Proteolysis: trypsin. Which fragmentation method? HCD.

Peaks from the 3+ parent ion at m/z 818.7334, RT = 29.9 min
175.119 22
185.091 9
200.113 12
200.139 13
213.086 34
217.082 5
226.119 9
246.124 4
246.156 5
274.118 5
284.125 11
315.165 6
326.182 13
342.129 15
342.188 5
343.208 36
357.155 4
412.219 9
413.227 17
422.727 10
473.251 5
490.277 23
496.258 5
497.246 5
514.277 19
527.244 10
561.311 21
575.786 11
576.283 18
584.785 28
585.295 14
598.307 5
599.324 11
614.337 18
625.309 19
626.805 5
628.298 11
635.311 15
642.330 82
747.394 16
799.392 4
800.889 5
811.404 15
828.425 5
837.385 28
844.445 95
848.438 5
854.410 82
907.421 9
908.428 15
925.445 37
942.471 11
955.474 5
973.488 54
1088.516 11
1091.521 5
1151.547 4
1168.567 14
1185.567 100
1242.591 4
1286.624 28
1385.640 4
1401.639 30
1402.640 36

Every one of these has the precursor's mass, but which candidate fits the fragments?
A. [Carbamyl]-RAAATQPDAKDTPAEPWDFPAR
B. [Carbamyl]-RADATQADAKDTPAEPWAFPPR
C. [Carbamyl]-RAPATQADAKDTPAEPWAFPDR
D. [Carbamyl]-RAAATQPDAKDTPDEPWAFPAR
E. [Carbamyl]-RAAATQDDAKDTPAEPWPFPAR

D fits best.

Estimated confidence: very strong, 99%
Fragment ions: 175.119 = y1+; 185.091 = internal PD-CO; 200.113 = b1+; 200.139 = internal AK; 213.086 = internal PD; 217.082 = internal DT; 226.119 = internal QP; 246.156 = y2+; 284.125 = internal PDA; 315.165 = internal DAK; 326.182 = y3-NH3+; 342.129 = internal PDE; 342.188 = b3+; 343.208 = y3+; 412.219 = internal PDAK; 413.227 = b4+; 422.727 = y7++; 473.251 = y4-NH3+; 490.277 = y4+; 496.258 = b5-H2O+; 497.246 = b5-NH3+; 514.277 = b5+; 527.244 = internal PDAKD; 561.311 = y5+; 575.786 = b11-H2O++; 584.785 = b11++; 614.337 = a6+; 625.309 = b6-NH3+; 626.805 = b12-NH3++; 635.311 = b12++; 642.330 = b6+; 747.394 = y6+; 800.889 = y14++; 837.385 = b8-NH3+; 844.445 = y7+; 854.410 = b8+; 908.428 = b9-NH3+; 925.445 = b9+; 955.474 = y8-H2O+; 973.488 = y8+; 1088.516 = y9+; 1151.547 = b11-NH3+; 1168.567 = b11+; 1185.567 = y10+; 1286.624 = y11+; 1401.639 = y12+; 1402.640 = y12+ iso1